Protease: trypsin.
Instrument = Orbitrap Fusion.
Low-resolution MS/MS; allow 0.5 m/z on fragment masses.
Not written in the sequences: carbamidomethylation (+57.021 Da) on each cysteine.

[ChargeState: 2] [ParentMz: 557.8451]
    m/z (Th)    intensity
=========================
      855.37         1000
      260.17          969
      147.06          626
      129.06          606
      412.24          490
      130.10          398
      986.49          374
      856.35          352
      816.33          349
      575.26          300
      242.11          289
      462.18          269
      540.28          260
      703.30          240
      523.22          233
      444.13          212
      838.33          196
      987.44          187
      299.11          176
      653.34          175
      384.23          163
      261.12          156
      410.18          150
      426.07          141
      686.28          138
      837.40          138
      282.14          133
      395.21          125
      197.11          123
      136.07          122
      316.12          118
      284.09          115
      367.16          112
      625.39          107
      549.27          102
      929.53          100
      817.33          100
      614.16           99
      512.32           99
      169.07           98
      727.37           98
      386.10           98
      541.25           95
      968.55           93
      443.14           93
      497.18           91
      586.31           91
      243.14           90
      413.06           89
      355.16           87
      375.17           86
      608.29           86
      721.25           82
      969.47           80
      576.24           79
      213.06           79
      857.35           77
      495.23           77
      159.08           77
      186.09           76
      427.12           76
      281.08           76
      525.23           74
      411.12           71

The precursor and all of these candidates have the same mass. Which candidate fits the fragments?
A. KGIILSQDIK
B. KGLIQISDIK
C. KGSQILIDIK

Answer B: KGLIQISDIK. Matches among the b and y ions: 13 for A, 16 for B and 8 for C.

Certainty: 0.99
Ion assignments: y1-H2O at 129.06; y1 at 147.06; b2-NH3 at 169.07; b2 at 186.09; y2-H2O at 242.11; y2 at 260.17; b3-H2O at 281.08; b3-NH3 at 282.14; b3 at 299.11; y3 at 375.17; a4 at 384.23; b4-NH3 at 395.21; b4 at 412.24; b4 13C at 413.06; y4-H2O at 444.13; y4 at 462.18; a5 at 512.32; b5-NH3 at 523.22; b5 at 540.28; b5 13C at 541.25; y5 at 575.26; y5 13C at 576.24; a6 at 625.39; b6 at 653.34; y6-NH3 at 686.28; y6 at 703.30; y7 at 816.33; y7 13C at 817.33; b8-H2O at 837.40; b8-NH3 at 838.33; b8 at 855.37; b8 13C at 856.35; y8 at 929.53; b9 at 968.55; y9 at 986.49; y9 13C at 987.44